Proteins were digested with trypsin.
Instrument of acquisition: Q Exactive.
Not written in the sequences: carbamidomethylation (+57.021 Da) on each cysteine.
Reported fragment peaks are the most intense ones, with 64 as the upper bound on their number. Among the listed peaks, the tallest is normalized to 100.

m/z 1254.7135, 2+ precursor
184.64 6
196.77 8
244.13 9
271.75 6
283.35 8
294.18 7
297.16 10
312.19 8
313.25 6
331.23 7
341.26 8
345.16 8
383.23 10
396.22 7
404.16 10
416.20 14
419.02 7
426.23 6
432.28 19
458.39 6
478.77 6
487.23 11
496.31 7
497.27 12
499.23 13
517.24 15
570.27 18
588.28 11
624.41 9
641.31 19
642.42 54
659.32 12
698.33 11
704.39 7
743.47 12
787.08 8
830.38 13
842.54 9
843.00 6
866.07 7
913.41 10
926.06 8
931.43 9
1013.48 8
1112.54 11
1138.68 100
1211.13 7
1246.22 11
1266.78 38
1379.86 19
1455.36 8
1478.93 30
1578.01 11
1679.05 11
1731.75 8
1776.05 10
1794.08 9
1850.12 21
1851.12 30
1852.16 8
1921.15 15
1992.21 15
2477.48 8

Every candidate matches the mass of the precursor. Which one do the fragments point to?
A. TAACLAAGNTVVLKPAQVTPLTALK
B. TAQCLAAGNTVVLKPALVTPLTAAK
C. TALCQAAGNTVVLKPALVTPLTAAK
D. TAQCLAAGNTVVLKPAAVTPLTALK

Best fit: A
The b and y ions that match come to 21 for A, 0 for B, 0 for C and 5 for D.

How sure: high, 99%
Fragment matches:
  244.13 b3
  294.18 internal TPL-H2O
  297.16 internal PAQ
  312.19 internal TPL
  331.23 y3
  341.26 internal VLK
  345.16 internal ACL
  383.23 internal PLTA
  396.22 internal PAQV
  404.16 b4
  416.20 internal AACL
  426.23 internal QVTP
  432.28 y4
  496.31 internal PLTAL
  497.27 internal PAQVT
  499.23 b5-H2O
  517.24 b5
  570.27 b6-H2O
  588.28 b6
  624.41 y6-H2O
  641.31 b7-H2O
  642.42 y6
  659.32 b7
  698.33 b8-H2O
  743.47 y7
  830.38 b9
  842.54 y8
  913.41 b10-H2O
  931.43 b10
  1013.48 b11-NH3
  1112.54 b12-NH3
  1138.68 y11
  1266.78 y12
  1379.86 y13
  1478.93 y14
  1578.01 y15
  1679.05 y16
  1776.05 y17-NH3
  1850.12 y18
  1851.12 y18 isotope
  1921.15 y19
  1992.21 y20